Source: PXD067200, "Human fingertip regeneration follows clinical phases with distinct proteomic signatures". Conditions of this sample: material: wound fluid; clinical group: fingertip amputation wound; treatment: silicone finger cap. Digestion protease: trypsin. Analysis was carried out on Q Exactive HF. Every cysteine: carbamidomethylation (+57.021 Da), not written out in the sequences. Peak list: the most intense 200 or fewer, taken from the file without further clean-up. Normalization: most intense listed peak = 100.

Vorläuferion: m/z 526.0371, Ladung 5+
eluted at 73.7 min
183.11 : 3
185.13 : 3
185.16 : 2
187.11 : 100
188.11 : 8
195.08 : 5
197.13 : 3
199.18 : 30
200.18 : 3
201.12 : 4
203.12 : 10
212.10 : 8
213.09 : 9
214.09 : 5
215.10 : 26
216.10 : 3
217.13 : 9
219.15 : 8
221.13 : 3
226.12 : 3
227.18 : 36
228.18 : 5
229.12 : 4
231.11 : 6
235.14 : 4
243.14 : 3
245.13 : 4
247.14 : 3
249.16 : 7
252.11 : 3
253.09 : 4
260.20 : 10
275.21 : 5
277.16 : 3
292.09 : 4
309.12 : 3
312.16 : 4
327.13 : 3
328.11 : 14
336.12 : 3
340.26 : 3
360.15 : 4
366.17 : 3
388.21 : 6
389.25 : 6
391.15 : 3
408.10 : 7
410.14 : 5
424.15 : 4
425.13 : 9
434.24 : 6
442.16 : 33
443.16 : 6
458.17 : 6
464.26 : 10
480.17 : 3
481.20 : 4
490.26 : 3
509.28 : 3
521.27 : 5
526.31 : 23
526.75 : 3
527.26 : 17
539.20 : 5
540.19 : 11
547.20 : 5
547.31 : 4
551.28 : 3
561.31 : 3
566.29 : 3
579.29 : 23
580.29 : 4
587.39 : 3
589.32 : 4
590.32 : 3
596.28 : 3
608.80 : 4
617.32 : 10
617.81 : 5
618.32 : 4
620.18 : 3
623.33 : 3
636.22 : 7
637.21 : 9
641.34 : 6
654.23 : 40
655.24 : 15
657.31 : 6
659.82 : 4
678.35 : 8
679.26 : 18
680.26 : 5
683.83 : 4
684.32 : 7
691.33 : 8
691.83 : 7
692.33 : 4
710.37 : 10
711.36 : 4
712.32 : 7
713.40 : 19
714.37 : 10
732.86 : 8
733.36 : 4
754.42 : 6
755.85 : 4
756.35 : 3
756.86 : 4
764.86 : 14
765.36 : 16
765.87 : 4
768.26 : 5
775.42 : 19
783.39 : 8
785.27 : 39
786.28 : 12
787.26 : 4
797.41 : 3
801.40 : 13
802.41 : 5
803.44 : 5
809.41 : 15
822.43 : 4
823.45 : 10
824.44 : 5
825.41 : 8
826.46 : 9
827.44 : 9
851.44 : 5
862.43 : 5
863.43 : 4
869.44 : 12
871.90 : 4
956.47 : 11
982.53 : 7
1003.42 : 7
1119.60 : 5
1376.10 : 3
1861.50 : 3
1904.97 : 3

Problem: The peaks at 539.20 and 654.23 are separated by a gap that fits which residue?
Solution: Subtraction gives 115.03, which matches the residue mass of aspartate (D) (115.03).

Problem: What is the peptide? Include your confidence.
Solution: NPDDPDMVDVFM[Oxidation]DHLDIDHNKK (0.99)

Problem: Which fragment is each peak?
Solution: 275.21 = y2+; 389.25 = y3+; 641.34 = y5+; 754.42 = y6+; 869.44 = y7+; 982.53 = y8+; 1119.60 = y9+; 617.81 = y10++; 691.33 = y11++; 764.86 = y12++; 871.90 = y14++; 212.10 = b2+; 327.13 = b3+; 442.16 = b4+; 539.20 = b5+; 654.23 = b6+; 785.27 = b7+; 509.28 = y4-NH3+; 623.33 = y5-H2O+; 851.44 = y7-H2O+; 608.80 = y10-H2O++; 732.86 = y12-CH4SO++; 755.85 = y12-H2O++; 195.08 = b2-NH3+; 309.12 = b3-H2O+; 424.15 = b4-H2O+; 425.13 = b4-NH3+; 636.22 = b6-H2O+; 637.21 = b6-NH3+; 768.26 = b7-NH3+; 328.11 = internal PDD; 366.17 = internal DHL; 410.14 = internal FM[Oxidation]D; 540.19 = internal PDDPD; 547.20 = internal FM[Oxidation]DH; 443.16 = b4+ isotope; 655.24 = b6+ isotope; 691.83 = y11++ isotope; 692.33 = y11++ 2nd isotope; 733.36 = y12-CH4SO++ isotope; 756.35 = y12-H2O++ isotope; 756.86 = y12-H2O++ 2nd isotope; 765.36 = y12++ isotope; 765.87 = y12++ 2nd isotope; 786.28 = b7+ isotope

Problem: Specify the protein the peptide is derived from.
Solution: Filaggrin (FLG, P20930), residues 47 to 68.